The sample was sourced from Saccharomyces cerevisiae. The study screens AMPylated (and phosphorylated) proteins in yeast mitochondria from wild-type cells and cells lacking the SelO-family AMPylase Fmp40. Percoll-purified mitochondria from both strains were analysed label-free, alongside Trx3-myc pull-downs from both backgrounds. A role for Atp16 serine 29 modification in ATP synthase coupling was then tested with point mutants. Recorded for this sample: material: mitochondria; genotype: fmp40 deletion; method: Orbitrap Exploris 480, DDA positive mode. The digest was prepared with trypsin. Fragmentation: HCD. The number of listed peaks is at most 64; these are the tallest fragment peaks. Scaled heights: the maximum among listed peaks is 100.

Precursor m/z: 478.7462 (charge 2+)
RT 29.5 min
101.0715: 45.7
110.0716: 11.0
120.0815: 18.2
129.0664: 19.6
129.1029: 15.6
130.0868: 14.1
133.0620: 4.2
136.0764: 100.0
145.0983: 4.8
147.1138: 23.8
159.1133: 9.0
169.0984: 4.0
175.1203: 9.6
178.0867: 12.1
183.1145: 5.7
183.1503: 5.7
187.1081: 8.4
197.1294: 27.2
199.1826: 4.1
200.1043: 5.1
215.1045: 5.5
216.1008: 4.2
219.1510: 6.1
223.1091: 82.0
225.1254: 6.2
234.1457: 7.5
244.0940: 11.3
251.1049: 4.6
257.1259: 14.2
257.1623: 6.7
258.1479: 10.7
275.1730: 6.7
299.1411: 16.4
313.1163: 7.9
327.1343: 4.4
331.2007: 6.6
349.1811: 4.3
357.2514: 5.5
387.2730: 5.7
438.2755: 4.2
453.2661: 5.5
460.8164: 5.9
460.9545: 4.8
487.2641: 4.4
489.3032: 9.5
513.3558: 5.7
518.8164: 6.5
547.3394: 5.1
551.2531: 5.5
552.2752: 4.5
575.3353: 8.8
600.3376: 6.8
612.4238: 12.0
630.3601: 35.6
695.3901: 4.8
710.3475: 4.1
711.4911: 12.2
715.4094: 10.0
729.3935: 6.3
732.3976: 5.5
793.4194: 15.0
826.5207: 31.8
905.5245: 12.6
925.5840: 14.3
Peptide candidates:
1. YYGADIVR [0.95]
PTMs: none | Error: +1.6 ppm | Share of listed intensity explained: 25% | Backbone bonds with an ion: 4 of 7 | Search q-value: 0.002
Peak annotations: {"136.0764": "imm(Y)", "630.3601": "y6+", "299.1411": "a2+", "793.4194": "y7+", "244.0940": "int. GAD", "175.1203": "y1+", "257.1623": "y2-NH3+", "387.2730": "y3+", "327.1343": "b2+"}
Likely interfering peptide: SYGAQVDVVRPLK, 3+, precursor 477.94. Ions: y1+ 147.1138, b2+ 251.1049, y3+ 357.2514, y4+ 513.3558, y5+ 612.4238, y6+ 711.4911, y7+ 826.5207, y8+ 925.5840